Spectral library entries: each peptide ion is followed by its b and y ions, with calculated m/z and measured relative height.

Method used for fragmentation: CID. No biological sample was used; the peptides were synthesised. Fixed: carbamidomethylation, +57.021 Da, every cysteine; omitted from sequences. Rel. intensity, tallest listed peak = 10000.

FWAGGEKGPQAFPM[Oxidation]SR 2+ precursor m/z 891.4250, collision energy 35
1634.7744  6 "y15"; 1607.7311  126 "b15"
1520.6991  132 "b14"; 1448.6951  753 "y14"
1377.6580  712 "y13"; 1373.6637  129 "b13"
1320.6365  422 "y12"; 1276.6110  4175 "b12"
1263.6150  426 "y11"; 1134.5724  2771 "y10"
1129.5425  1899 "b11"; 1058.5054  667 "b10"
1006.4775  10000 "y9"; 949.4560  3547 "y8"
930.4468  121 "b9"; 852.4033  489 "y7"
833.3940  2593 "b8"; 817.8908  1052 "y15^2"
804.3692  345 "b15^2"; 776.3726  2225 "b7"
724.8512  4243 "y14^2"; 689.3326  2502 "y13^2"
687.3355  204 "b13^2"; 660.8219  1256 "y12^2"
653.3076  2781 "y5"; 648.2776  3108 "b6"
638.8091  2815 "b12^2"; 632.3112  363 "y11^2"
567.7899  1245 "y10^2"; 565.2749  48 "b11^2"
519.2350  501 "b5"; 506.2391  4175 "y4"
475.2317  256 "y8^2"; 462.2136  578 "b4"
417.2007  396 "b8^2"; 409.1864  119 "y3"
405.1921  840 "b3"; 334.1550  1224 "b2"
262.1510  138 "y2"

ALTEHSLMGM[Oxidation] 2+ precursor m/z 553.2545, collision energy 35
1034.4645  26 "y9"; 940.4557  7944 "b9"
921.3805  9087 "y8"; 883.4342  6118 "b8"
820.3328  4946 "y7"; 752.3937  5166 "b7"
691.2902  629 "y6"; 639.3097  509 "b6"
517.7359  414 "y9^2"; 470.7315  5918 "b9^2"
467.1992  388 "y4"; 461.1939  10000 "y8^2"
415.2187  103 "b4"; 410.6700  1373 "y7^2"
376.7005  107 "b7^2"; 354.1152  5015 "y3"
346.1487  18 "y6^2"; 320.1585  43 "b6^2"
286.1761  603 "b3"; 223.0747  3567 "y2"
185.1284  1719 "b2"; 166.0532  6709 "y1"

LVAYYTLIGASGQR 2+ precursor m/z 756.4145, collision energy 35
1398.7375  13 "y13"; 1337.7100  279 "b13"
1299.6692  756 "y12"; 1228.6321  566 "y11"
1209.6514  71 "b12"; 1152.6299  1542 "b11"
1065.5979  3557 "b10"; 1065.5687  3557 "y10"
994.5608  1617 "b9"; 937.5393  4473 "b8"
902.5054  2368 "y9"; 824.4553  2153 "b7"
801.4577  1209 "y8"; 711.3712  735 "b6"
699.8724  129 "y13^2"; 688.3737  4084 "y7"
650.3383  368 "y12^2"; 614.8196  167 "y11^2"
610.3235  711 "b5"; 575.2896  10000 "y6"
533.2880  70 "y10^2"; 518.2681  2754 "y5"
447.2602  3210 "b4"; 447.2310  3210 "y4"
401.2325  19 "y8^2"; 360.1990  1693 "y3"
303.1775  184 "y2"; 284.1969  220 "b3"
213.1598  33 "b2"

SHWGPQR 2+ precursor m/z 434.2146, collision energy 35
780.3900  1 "y6"; 693.3104  301 "b6"
643.3311  10000 "y5"; 565.2518  45 "b5"
468.1990  416 "b4"; 457.2518  4363 "y4"
411.1775  2700 "b3"; 400.2303  681 "y3"
390.6986  1163 "y6^2"; 347.1588  58 "b6^2"
322.1692  99 "y5^2"; 303.1775  33 "y2"
283.1295  85 "b5^2"; 229.1295  16 "y4^2"
225.0982  6104 "b2"; 175.1190  287 "y1"